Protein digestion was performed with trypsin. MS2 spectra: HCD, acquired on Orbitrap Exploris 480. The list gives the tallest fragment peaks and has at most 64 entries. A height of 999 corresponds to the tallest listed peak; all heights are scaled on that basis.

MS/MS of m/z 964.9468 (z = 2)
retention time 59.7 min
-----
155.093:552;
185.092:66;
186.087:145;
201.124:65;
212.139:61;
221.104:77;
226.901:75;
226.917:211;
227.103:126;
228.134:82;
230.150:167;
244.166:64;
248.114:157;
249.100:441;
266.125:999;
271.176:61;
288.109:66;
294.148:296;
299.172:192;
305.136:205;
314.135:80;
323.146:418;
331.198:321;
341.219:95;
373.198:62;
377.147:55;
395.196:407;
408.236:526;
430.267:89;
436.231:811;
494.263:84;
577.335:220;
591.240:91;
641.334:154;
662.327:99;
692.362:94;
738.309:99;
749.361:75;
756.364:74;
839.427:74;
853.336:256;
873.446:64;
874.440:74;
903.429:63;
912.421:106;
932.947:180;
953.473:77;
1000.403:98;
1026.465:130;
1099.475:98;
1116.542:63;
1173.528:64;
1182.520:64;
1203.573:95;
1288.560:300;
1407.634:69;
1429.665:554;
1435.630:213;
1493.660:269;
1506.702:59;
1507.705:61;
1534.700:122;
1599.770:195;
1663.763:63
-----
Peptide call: HQGLPESYNFDFVTM(ox)K
Estimated probability: 99%
Lower-ranked matches: -
Modified residues: oxidation on M15 | Elemental formula: C87H125N21O27S | Precursor error: +0.8 ppm | Cleavages seen: 12 of 15 | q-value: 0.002
Annotated peaks: [(186.09, "internal QG"), (201.12, "internal VT"), (227.10, "internal PE"), (230.15, "y2-64"), (248.11, "b2-18"), (249.10, "b2-17"), (266.13, "b2"), (294.15, "y2"), (299.17, "internal QGL"), (305.14, "b3-18"), (314.14, "internal PES"), (323.15, "b3"), (331.20, "y3-64"), (377.15, "internal NFD"), (395.20, "y3"), (408.24, "a4"), (430.27, "y4-64"), (436.23, "b4"), (494.26, "y4"), (577.34, "y5-64"), (591.24, "internal PESYN"), (641.33, "y5"), (662.33, "b6"), (692.36, "y6-64"), (738.31, "internal PESYNF"), (749.36, "b7"), (756.36, "y6"), (839.43, "y7-64"), (903.43, "y7"), (912.42, "b8"), (932.95, "precursor-64^2"), (953.47, "y8-64"), (1026.47, "b9"), (1116.54, "y9-64"), (1173.53, "b10"), (1203.57, "y10-64"), (1288.56, "b11"), (1407.63, "a12"), (1429.67, "y12-64"), (1435.63, "b12"), (1493.66, "y12"), (1506.70, "a13"), (1507.71, "a13 iso1"), (1534.70, "b13"), (1599.77, "y14-64"), (1663.76, "y14")]